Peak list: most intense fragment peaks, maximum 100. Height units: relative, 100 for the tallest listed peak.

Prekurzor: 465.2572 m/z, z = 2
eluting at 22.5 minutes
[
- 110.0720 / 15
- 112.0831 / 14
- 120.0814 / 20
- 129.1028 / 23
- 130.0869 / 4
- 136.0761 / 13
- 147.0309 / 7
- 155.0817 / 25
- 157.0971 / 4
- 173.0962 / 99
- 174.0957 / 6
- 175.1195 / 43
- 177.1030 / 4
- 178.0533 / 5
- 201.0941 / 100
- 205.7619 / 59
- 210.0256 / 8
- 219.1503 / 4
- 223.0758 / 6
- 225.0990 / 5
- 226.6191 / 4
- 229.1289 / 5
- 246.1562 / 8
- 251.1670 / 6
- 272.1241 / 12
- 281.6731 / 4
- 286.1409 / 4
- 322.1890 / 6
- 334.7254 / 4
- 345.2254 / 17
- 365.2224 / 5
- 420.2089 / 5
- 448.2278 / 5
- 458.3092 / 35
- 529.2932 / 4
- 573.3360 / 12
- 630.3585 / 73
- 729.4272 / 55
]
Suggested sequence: AEVGDIVAR [confident, 99%]
Elemental formula: C39H68N12O14
Protein: Large helicase-related protein (PF1504, Q8U0T0)
Residues: 725-733
Protein's organism: Pyrococcus furiosus
Neutral mass: 928.500 Da
Residues the ladder does not order: A1-E2
Annotated peaks:
175.1195	y1
229.1289	y2-NH3
246.1562	y2
272.1241	int(VGD)
286.1409	int(EVG)
345.2254	y3
458.3092	y4
573.3360	y5
630.3585	y6
729.4272	y7

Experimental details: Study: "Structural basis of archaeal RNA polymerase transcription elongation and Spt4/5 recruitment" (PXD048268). The sample under study is from Pyrococcus furiosus. Sample conditions: material: His-tag affinity eluate from cell lysate; genotype: His-tagged rpoD (RNA polymerase subunit D); treatment: pulldown bait: His-tagged RNA polymerase; time: 12 hours growth; medium: half-strength SME with yeast extract, peptone, pyruvate; setting: 95 °C, anaerobic. Protease for the digest: trypsin. MS instrument: Q Exactive HF.